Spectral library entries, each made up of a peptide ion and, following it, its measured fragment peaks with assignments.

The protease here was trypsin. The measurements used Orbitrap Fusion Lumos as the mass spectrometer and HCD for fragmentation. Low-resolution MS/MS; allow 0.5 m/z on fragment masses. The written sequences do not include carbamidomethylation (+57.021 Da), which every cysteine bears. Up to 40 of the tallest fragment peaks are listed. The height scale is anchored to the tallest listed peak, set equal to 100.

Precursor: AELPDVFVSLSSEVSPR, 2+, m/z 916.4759
[
961.56: 100.00 = y9
1060.68: 77.39 = y10
1207.75: 77.29 = y11
1208.69: 56.59 = y11 isotope
1518.87: 56.05 = y14
761.44: 44.46 = y7
1519.82: 38.28 = y14 isotope
201.14: 36.13 = b2
312.16: 34.91
962.52: 32.91 = y9 isotope
1071.56: 32.30 = b10
1158.62: 27.20 = b11
1061.59: 26.81 = y10 isotope
421.17: 25.39
227.11: 24.98
213.11: 24.88
874.49: 24.74 = y8
274.05: 23.78
1306.79: 22.03 = y12
459.26: 20.48
530.31: 20.10
758.45: 20.02
536.44: 19.70
1163.72: 19.64
674.28: 19.58 = y6
326.12: 19.09
558.35: 18.85
597.29: 18.80 = a6
472.23: 18.53
838.40: 18.05
1159.52: 17.57 = b11 isotope
898.49: 17.41
1421.91: 16.94 = y13
1422.76: 16.59 = y13 isotope
431.24: 16.47
359.19: 16.09 = y3
816.40: 15.94 = y15++
512.21: 15.56
760.09: 15.20 = y14++
875.41: 15.20 = y8 isotope
]
How sure: 99%

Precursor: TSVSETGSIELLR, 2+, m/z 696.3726
[
888.58: 100.00 = y8
1104.62: 81.98 = y10
889.58: 55.13 = y8 isotope
391.25: 53.41
787.50: 52.39 = y7
320.11: 42.71
1105.62: 32.83 = y10 isotope
177.11: 27.54
1001.57: 25.93
1017.63: 23.09 = y9
1161.57: 22.14
230.09: 21.84
173.09: 20.20
189.10: 18.67 = b2
1028.51: 18.12
201.13: 17.89
688.46: 17.65
270.08: 17.64
596.43: 16.98
622.45: 15.90
1072.63: 15.69
899.49: 15.42
687.61: 14.73 = precursor-H2O++
639.91: 14.48
1018.57: 13.80 = y9 isotope
1002.57: 13.70
1203.70: 13.02 = y11
294.17: 12.91
788.46: 12.73 = y7 isotope
861.78: 12.54
558.25: 12.54
678.41: 12.35
1000.66: 12.33 = y9-NH3
1191.54: 11.89
671.40: 11.88
559.35: 11.68
643.45: 11.63 = y5
998.55: 11.59
1029.52: 11.23
551.27: 11.12
]
How sure: 99%

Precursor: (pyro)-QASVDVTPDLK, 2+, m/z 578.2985
[
787.45: 100.00 = y7
573.38: 65.82 = y5
472.33: 65.38 = y4
788.45: 40.19 = y7 isotope
484.25: 31.71 = b5
672.44: 27.34 = y6
341.20: 24.66 = a4
323.23: 24.52
260.24: 21.88 = y2
369.18: 20.25 = b4
302.17: 19.18
159.09: 16.38
574.37: 16.08 = y5 isotope
351.18: 15.83 = b4-H2O
473.33: 12.70 = y4 isotope
673.38: 11.32 = y6 isotope
270.11: 9.74 = b3
555.38: 9.26 = y5-H2O
187.12: 8.82
326.17: 7.18
684.35: 6.56 = b7
375.28: 6.49 = y3
316.24: 6.36
314.19: 6.21
485.19: 6.20 = b5 isotope
769.44: 6.08 = y7-H2O
215.12: 5.93
213.13: 5.66
529.36: 5.37
770.45: 4.39
427.27: 4.33
342.17: 3.92
654.40: 3.88 = y6-H2O
466.22: 3.84 = b5-H2O
454.29: 3.78 = y4-H2O
324.25: 3.76
886.49: 3.41 = y8
583.36: 3.20 = b6
399.22: 3.07
370.22: 3.06 = b4 isotope
]
How sure: 99%

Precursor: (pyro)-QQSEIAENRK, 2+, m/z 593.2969
[
617.42: 100.00 = y5
355.09: 96.20
730.47: 46.20 = y6
584.56: 36.24 = precursor-H2O++
575.39: 31.64
438.23: 30.67 = b4-H2O
546.36: 26.90 = y4
456.20: 26.30 = b4
618.41: 23.61 = y5 isotope
327.18: 22.04 = b3
285.00: 21.24
474.02: 20.59 = y8++
240.10: 16.86 = b2
199.05: 16.06
731.41: 15.76 = y6 isotope
221.06: 15.71
943.56: 15.50
713.45: 14.49 = y6-NH3
217.11: 14.24
585.39: 13.71
600.41: 13.67
489.20: 13.22
356.09: 12.96
309.14: 12.94 = b3-H2O
417.26: 11.80 = y3
299.07: 10.77
859.55: 10.65 = y7
446.35: 10.46
741.42: 10.16 = a7
529.35: 10.09 = y4-NH3
800.49: 9.53
946.47: 9.39 = y8
200.19: 9.15
576.27: 9.15
947.47: 9.07
547.30: 9.06 = y4 isotope
251.11: 9.03
365.96: 8.71 = y6++
557.49: 8.53
244.23: 8.35
]
How sure: 99%

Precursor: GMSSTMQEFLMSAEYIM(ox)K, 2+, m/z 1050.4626
[
988.46: 100.00 = y8
857.41: 93.09 = y7
564.29: 75.74
1006.57: 74.84
924.47: 68.56
793.51: 67.31
570.37: 63.17 = y4
565.31: 62.89
1248.71: 55.32 = y10
401.18: 54.15
699.46: 52.32 = y5
1377.64: 51.21 = y11
1101.65: 50.52 = y9
1184.66: 49.79
407.27: 49.69 = y3
294.16: 48.69 = y2
244.21: 48.58
1037.59: 47.86
770.38: 47.75 = y6
1032.67: 47.06
706.50: 46.99
771.39: 43.88
678.34: 42.16
828.56: 42.16
1010.83: 41.60
772.60: 41.29
1505.83: 39.98 = y12
1313.72: 39.46
446.19: 38.77 = b5-H2O
806.60: 37.80
776.63: 36.42
760.56: 36.28
677.41: 36.01
389.22: 35.38 = y3-H2O
812.34: 34.00
858.44: 33.55 = y7 isotope
506.38: 33.24
681.45: 32.62
966.36: 31.70
794.45: 31.50
]
How sure: 99%

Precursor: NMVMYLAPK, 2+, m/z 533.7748
[
821.48: 100.00 = y7
722.46: 92.19 = y6
244.18: 75.83 = y2
170.11: 68.36
218.16: 66.75 = a2
822.43: 50.39 = y7 isotope
723.47: 45.29 = y6 isotope
246.14: 43.68 = b2
591.41: 35.42 = y5
315.22: 33.67 = y3
345.19: 33.62 = b3
962.55: 26.22
408.19: 18.82
579.32: 18.59
963.56: 16.60
479.30: 15.33
428.34: 14.88 = y4
394.13: 13.62
516.53: 12.98
203.13: 12.51
592.41: 12.37 = y5 isotope
229.11: 11.41 = b2-NH3
311.18: 10.69
245.25: 10.30
507.28: 9.91
805.45: 8.69 = b7-H2O
295.13: 8.31
578.38: 8.26
328.16: 8.18 = b3-NH3
226.19: 8.11 = y2-H2O
171.09: 7.62
231.11: 7.34
316.17: 6.17
153.02: 5.98
346.17: 5.92
376.22: 5.80
201.02: 5.76
517.36: 5.69
550.34: 5.63
219.14: 5.50
]
How sure: 99%